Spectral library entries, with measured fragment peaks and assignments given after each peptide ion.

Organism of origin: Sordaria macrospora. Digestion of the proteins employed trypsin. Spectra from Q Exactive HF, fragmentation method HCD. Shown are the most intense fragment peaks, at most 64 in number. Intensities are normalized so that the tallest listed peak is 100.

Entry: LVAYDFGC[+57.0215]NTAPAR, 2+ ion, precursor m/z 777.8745
120.081 8 imm. F
129.103 4
136.076 35 imm. Y
147.113 3
173.129 5
175.119 12 y1
185.165 100 a2
186.125 3
201.124 3
207.113 30 internal AY-CO
213.160 88 b2
233.957 2
235.108 18 internal AY
272.126 2
277.412 2
279.097 13 internal YD
284.197 34 b3
305.077 3
305.114 5
310.653 2
321.106 2
326.182 13 y3-NH3
343.209 42 y3
350.136 23 internal AYD
365.127 3 internal FGC[+57.0215]
376.184 3
414.250 20 y4
449.203 3 internal VAYD
515.292 11 y5
629.340 16 y6
714.418 4
789.377 16
829.372 3 y8-NH3
846.391 62 y8
976.434 3 y9-NH3
993.458 54 y9
1091.463 2 y10-NH3
1108.488 60 y10
1271.556 40 y11
1298.556 3
1336.752 11
1342.586 66 y12
1441.657 3 y13
Reliability: 0.99

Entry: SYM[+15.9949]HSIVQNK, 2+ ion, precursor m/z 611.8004
94.976 9
110.072 44 imm. H
113.282 9
129.103 100 y1-H2O
130.086 19 y1-NH3
147.113 45 y1
156.688 8
163.298 9
173.967 8
222.164 21
223.109 75 a2
225.098 10 internal HS
226.119 21
228.134 11 internal VQ
239.096 11
244.130 10 y2-NH3
251.102 16 b2
261.156 42 y2
288.487 9
299.063 18
304.438 9
305.104 11
337.152 9
355.070 52
357.065 18
371.205 10 y3-H2O
372.190 18 y3-NH3
484.046 8
488.284 16 y4
535.199 10 b4
604.224 11 b5-H2O
622.227 9 b5
688.409 29 y6
717.305 13 b6-H2O
825.463 13 y7
834.368 10 b7
835.372 11
878.254 9
1002.221 9
Reliability: 0.99

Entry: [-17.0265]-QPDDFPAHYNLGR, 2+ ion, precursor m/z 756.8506
110.072 24 imm. H
120.081 21 imm. F
129.102 4
136.076 9 imm. Y
141.103 3
157.134 5
158.093 3 y1-NH3
175.119 15 y1
181.097 10 a2
185.056 8
185.129 19
187.144 8
199.180 4
201.125 4
209.092 32 b2
211.145 3
223.311 3
227.177 4
231.061 21 internal DD
232.141 13 y2
235.108 3
242.150 21
256.166 56
258.109 14
259.093 12
276.118 17
278.161 4
296.124 4 a3
298.213 10
301.127 4
306.155 3 internal PAH
324.119 21 b3
324.229 5
341.256 21
345.229 6 y3
355.234 3
367.196 3
369.251 53
372.176 9
375.131 3
380.198 4 y6 2+
380.706 3
389.204 9
393.141 36
411.152 16 a4
411.295 8
421.135 4 b4-H2O
437.313 5
439.147 89 b4
442.241 3 y4-NH3
454.341 10
459.269 19 y4
464.242 3 y8 2+
482.334 12
540.211 4
558.221 8 a5
586.215 14 b5
622.332 53 y5
683.267 4 b6
759.391 40 y6
830.428 24 y7
891.369 3 b8
910.457 4 y8-NH3
927.481 100 y8
Reliability: 0.99

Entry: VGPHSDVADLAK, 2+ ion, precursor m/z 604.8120
84.081 58 imm. K-NH3
86.097 100 imm. L/I
110.072 34 imm. H
120.081 6
129.103 62 a2
130.087 42 y1-NH3
132.081 8
136.075 7
147.113 77 y1
166.062 8
171.114 6 internal VA
175.119 7
177.102 31
178.526 5
185.165 86
197.687 5
200.139 6 y2-H2O
213.160 12
218.150 48 y2
223.670 9
235.119 33 internal PH
274.129 7
284.163 6
292.140 6 internal GPH
305.085 7
331.234 36 y3
363.215 21 a4
377.212 9
391.206 6 b4
446.259 9 y4
492.238 8
616.368 9 y6
623.292 6
674.319 7 b7-H2O
694.314 10
731.390 9 y7
763.372 10 b8
779.321 10
818.430 45 y8
852.384 12
875.415 7
878.395 50 b9
879.412 9
892.404 8
955.500 8 y9
963.464 8
991.481 10 b10
996.440 70
Reliability: 0.90

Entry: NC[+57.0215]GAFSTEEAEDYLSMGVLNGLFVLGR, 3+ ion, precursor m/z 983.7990
219.080 10 internal SM
232.141 41 y2
245.076 6 internal ED
251.101 6
275.081 36 b2
285.155 7 internal LNG
305.110 9
332.102 12 b3
345.224 28 y3
346.176 9
403.140 27 b4
443.174 21
444.291 23 y4
488.260 6
550.210 12 b5
591.363 43 y5
637.240 6 b6
704.451 9 y6
761.470 55 y7
762.284 6
762.459 10
867.336 11 b8
875.511 100 y8
971.561 9 y9-NH3
988.597 99 y9
996.373 11 b9
1067.414 9 b10
1087.661 26 y10
1127.649 8 y11-NH3
1144.687 97 y11
1146.679 9
1197.482 21
1275.712 22 y12
1311.479 48 b12
1312.466 13
1332.373 24
1362.759 64 y13
1363.740 29
1364.760 8
1457.505 7 b13-NH3
1474.510 8
1475.486 8
Reliability: 0.99